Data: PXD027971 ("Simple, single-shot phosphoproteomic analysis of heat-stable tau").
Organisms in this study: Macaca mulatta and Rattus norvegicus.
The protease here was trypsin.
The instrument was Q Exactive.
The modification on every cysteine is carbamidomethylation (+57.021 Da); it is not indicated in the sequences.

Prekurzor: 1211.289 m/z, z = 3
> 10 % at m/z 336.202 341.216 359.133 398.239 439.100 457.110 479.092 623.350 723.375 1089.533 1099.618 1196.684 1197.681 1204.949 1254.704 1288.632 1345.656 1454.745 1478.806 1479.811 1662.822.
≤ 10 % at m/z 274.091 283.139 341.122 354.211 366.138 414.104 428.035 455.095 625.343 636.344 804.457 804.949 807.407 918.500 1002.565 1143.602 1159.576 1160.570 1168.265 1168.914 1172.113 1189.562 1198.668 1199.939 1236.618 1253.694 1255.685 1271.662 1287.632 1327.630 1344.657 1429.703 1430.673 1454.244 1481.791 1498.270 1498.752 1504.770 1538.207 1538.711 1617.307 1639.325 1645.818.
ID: KPQGPQSPPGNAQGPPQQGGN(deam)KPQGPPPPGKPQGPPK with an M+2 precursor
How sure: tentative, 60%
Other candidates: KPQGPQSPPGNAQGPPQQGGNKPQ(deam)GPPPPGKPQGPPK with an M+2 precursor (speculative, 15%); KPQGPQSPPGNAQGPPQ(deam)QGGNKPQGPPPPGKPQGPPK with an M+2 precursor (speculative, 5%); KPQGPQSPPGNAQGPPQQ(deam)GGNKPQGPPPPGKPQGPPK with an M+2 precursor (speculative, 5%)
Species: Macaca mulatta; Measured neutral mass: 3630.845 Da (M+2 peak)
Fragment annotation (first sequence): {"341.216": "y3 +PPK", "398.239": "y4 +G", "623.350": "y6 +PQ", "1002.565": "y10", "1099.618": "y11 +P", "1196.684": "y12 +P", "1253.694": "y13 +G", "1478.806": "y15 +PQ", "918.500": "y19++", "1143.602": "y23++", "1172.113": "y24++ +G", "1271.662": "y26++ +AQ", "1454.244": "y30++", "354.211": "b3 +KPQ", "636.344": "b6 +GPQ", "723.375": "b7 +S", "1159.576": "b12", "1287.632": "b13 +Q", "1344.657": "b14 +G", "336.202": "b3-H2O", "1327.630": "b14-NH3", "1204.949": "p-NH3+++", "283.139": "internal-PQG", "1160.570": "b12 M+1", "1197.681": "y12 M+1", "1254.704": "y13 M+1", "1288.632": "b13 M+1", "1345.656": "b14 M+1", "1454.745": "y30++ M+1", "1479.811": "y15 M+1"}